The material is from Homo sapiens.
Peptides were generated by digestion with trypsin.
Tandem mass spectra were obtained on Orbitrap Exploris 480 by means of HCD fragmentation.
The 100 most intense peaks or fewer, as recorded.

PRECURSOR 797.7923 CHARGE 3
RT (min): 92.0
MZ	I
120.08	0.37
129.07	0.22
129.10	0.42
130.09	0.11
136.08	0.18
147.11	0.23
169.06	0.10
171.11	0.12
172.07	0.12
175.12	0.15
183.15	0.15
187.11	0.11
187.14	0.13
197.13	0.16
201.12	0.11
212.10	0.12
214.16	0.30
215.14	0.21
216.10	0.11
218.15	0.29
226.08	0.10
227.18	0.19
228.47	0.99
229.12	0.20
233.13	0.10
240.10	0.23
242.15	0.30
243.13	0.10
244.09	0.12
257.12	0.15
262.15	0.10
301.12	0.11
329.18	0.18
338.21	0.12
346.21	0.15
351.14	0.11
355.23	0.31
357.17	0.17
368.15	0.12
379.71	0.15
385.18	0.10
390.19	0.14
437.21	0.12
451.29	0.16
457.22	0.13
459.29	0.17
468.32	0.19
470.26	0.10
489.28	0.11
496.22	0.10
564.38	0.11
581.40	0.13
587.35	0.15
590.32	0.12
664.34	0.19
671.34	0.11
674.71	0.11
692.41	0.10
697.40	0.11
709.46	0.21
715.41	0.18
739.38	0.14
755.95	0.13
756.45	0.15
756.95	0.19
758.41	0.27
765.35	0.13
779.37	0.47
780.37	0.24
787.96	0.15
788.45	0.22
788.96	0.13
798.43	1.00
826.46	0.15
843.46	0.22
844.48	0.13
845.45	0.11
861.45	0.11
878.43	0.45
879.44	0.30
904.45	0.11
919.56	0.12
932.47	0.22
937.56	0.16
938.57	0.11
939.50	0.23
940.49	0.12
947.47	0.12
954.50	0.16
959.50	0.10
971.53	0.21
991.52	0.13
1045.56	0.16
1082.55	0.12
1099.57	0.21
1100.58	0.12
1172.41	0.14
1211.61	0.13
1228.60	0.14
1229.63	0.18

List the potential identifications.
QILLLQLDLIEQQQQQLQAK
ID confidence: high
Next best: nothing close

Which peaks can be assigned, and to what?
y1-H2O at 129.10 | b3 at 355.23 | b2 at 242.15 | a2 at 214.16 | y2 at 218.15 | y1 at 147.11 | y7 at 843.46 | y8 at 971.53 | b6 at 709.46 | b4 at 468.32 | y6 at 715.41 | y3-NH3 at 329.18 | int(QLD) at 357.17 | y4 at 459.29 | b4-NH3 at 451.29 | b8 at 937.56 | y8-NH3 at 954.50 | y3 at 346.21 | y5 at 587.35 | b5 at 581.40 | y10-NH3 at 1211.61 | b8-H2O at 919.56 | y9-NH3 at 1082.55 | b3-NH3 at 338.21 | b5-NH3 at 564.38 | b8 M+1 at 938.57 | y1-NH3 at 130.09 | y2-NH3 at 201.12 | int(QQQ) at 385.18 | int(LQLD) at 470.26

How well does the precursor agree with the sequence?
Theoretical m/z 797.7917; mass error +0.7 ppm.

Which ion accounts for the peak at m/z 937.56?
The peak at m/z 937.56 comes from b8, that is, the first 8 residues (QILLLQLD), charge 1+.

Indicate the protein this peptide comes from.
Male-specific lethal 1 homolog (MSL1, Q68DK7), residues 224 to 243.